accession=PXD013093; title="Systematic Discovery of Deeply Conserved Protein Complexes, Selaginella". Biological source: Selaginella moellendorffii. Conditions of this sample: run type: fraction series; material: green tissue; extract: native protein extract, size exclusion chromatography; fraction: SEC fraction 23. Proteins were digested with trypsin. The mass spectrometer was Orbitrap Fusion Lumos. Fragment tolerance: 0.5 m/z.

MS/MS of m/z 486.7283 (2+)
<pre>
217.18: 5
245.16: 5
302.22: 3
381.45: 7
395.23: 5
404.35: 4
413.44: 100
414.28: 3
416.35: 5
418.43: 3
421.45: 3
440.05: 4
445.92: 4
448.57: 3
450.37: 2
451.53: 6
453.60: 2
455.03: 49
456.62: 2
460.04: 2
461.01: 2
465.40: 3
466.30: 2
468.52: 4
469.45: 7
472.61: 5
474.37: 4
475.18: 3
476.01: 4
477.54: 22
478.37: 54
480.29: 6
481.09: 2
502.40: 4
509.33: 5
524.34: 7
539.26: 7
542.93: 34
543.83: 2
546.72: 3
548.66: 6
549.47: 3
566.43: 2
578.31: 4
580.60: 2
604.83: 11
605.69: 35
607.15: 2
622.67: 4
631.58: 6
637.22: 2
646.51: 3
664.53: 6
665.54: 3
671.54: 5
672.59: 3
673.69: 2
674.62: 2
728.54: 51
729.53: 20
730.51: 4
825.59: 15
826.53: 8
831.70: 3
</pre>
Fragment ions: b2+ 245.16; b3+ 302.22; y3+ 395.23; y7++ 413.44; parent-H2O++ 477.54; y4+ 524.34; b5+ 578.31; y5+ 671.54; y5+ isotope 672.59; y6+ 728.54; y6+ isotope 729.53; y7+ 825.59
Proposed peptide: FPGFETM[Oxidation]K
Certainty: 0.99
Calculated monoisotopic mass: 971.4423 Da
Precursor mass error: -0.2 ppm
Intensity explained: 40%
Bond coverage: 5 of 7
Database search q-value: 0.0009